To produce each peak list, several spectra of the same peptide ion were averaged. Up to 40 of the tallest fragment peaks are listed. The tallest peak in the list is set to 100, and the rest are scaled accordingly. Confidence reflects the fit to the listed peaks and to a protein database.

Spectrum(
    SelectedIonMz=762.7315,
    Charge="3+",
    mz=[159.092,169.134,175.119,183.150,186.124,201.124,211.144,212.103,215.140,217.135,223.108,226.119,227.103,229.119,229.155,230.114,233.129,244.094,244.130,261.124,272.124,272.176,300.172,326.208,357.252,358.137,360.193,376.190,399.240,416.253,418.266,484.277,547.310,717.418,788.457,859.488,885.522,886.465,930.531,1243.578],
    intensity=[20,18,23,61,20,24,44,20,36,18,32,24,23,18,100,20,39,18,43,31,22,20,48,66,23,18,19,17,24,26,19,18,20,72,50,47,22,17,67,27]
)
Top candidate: LWVQDMLNQDIAAAGIEASLK, probability 99%
Mods: none
Calculated monoisotopic mass: 2285.1726 Da
Order taken from the database: L1-W2, Q4-L7, N8-D10, G15-I16, A18-K21
What each peak is: y7 = 717.418 | y10 = 930.531 | y8 = 788.457 | b2 = 300.172 | y9 = 859.488 | b10 = 1243.578 | b3 = 399.240 | y4-17^2 = 201.124 | imm. W = 159.092 | a2 = 272.176 | y5 = 547.310 | y4 = 418.266 | int(NQD) = 358.137 | b7 = 886.465

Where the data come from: Biological source: Escherichia coli. Fragmented using HCD.